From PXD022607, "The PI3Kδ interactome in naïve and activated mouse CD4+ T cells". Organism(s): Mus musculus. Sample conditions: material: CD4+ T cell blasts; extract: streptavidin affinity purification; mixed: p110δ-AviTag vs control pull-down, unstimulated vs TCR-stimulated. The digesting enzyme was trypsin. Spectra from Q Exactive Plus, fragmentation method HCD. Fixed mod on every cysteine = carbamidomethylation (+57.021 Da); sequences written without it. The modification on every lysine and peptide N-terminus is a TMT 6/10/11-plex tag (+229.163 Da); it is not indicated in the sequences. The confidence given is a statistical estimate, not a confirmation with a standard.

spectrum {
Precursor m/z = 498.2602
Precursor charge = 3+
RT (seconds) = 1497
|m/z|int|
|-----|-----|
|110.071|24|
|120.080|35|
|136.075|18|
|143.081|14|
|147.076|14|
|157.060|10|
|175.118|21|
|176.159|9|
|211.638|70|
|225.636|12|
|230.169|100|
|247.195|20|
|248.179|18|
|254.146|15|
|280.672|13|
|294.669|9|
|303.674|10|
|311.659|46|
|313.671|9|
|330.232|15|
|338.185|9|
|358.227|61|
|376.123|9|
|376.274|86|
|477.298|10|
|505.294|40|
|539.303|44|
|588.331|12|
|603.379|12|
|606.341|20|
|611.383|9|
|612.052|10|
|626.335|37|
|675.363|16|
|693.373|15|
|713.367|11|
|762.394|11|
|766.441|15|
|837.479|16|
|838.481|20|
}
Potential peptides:
#1 QFTSSSSM[Dioxidation]K 90%
Mods: dioxidation on M8
Molecular formula: C57[13C]8H107N13[15N]2O22S
Monoisotopic mass: 1491.7645 Da
Bond coverage: 8 of 8
Observed mass: 1491.759 Da
Order not fixed by the main ion series: none
Assignments: 376.274 -> y(1) +K, 539.303 -> y(2) +M[Dioxidation], 626.335 -> y(3) +S, 313.671 -> y(3)^2+, 713.367 -> y(4) +S, 358.227 -> b(1) +Q, 505.294 -> b(2) +F, 606.341 -> b(3) +T, 693.373 -> b(4) +S, 588.331 -> b(3)-H2O, 675.363 -> b(4)-H2O, 762.394 -> b(5)-H2O, 330.232 -> a(1), 477.298 -> a(2), 120.080 -> Imm-F, 230.169 -> tag ion